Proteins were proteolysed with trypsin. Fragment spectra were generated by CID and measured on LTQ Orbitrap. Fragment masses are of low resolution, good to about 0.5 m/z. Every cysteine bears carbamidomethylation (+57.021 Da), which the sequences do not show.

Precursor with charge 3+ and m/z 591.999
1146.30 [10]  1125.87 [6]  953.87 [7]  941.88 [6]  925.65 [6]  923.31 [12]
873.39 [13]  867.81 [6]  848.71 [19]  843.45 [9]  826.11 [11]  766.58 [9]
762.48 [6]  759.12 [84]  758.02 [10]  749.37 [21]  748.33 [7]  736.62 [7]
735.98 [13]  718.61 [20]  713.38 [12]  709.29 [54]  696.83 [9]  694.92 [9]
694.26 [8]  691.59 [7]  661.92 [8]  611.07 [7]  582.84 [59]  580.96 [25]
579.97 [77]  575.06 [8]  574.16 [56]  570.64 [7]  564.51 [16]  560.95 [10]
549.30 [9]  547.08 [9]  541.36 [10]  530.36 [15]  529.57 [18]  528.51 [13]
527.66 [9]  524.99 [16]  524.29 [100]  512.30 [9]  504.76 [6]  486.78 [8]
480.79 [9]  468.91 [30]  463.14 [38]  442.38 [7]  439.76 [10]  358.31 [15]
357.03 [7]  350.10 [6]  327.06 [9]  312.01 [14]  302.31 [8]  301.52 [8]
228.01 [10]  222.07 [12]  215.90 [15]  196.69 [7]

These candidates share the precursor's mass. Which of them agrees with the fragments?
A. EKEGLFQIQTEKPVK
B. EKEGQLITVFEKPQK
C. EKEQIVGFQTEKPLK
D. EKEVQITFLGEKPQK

Option C.

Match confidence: firm, 99%
Peak annotations: y9 3+ 350.10; y6 2+ 358.31; y8-H2O 2+ 486.78; y9 2+ 524.29; y14 3+ 549.30; y10 2+ 574.16; y12 2+ 694.26; b12 2+ 709.29; b13 2+ 758.02; y13 2+ 759.12; y7 843.45